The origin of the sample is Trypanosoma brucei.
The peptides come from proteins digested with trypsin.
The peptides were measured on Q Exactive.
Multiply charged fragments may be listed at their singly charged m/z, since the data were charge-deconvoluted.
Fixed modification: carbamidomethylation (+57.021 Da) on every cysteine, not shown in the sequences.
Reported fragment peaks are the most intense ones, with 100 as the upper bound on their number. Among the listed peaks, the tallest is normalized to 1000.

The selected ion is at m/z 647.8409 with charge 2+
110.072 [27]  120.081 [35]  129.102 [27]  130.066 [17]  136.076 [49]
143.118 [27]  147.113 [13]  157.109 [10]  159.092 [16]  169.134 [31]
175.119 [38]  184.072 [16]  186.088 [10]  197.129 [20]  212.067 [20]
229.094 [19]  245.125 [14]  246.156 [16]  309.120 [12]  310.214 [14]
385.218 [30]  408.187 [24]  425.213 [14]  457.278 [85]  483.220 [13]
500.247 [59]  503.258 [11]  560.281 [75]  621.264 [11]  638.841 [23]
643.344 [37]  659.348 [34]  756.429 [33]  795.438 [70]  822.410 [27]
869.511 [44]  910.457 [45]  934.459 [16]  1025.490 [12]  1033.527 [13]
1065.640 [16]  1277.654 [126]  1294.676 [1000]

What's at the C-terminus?
Arginine [R].

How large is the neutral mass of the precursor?
From (m/z − 1.00728) × 2 we get 1293.667 Da.

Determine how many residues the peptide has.
11 residues in total.

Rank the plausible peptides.
* RIDDVTSFVSR (prob. 99%)

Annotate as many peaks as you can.
120.081 imm. F; 157.109 y_1-H2O; 175.119 y_1; 245.125 y_2-NH3; 385.218 b_3; 483.220 b_4-NH3; 500.247 b_4; 638.841 parent-H2O^2; 795.438 y_7; 910.457 y_8; 934.459 b_8; 1025.490 y_9; 1033.527 b_9; 1294.676 parent

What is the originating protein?
Uncharacterized protein (Tb11.50.0001, Q387H8), residues 51 to 61; the same sequence is also encoded elsewhere (other genes: 1).

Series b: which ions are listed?
b3, b4, b8 and b9.

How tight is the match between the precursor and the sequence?
The deviation from the calculated m/z of 647.8411 is -0.4 ppm.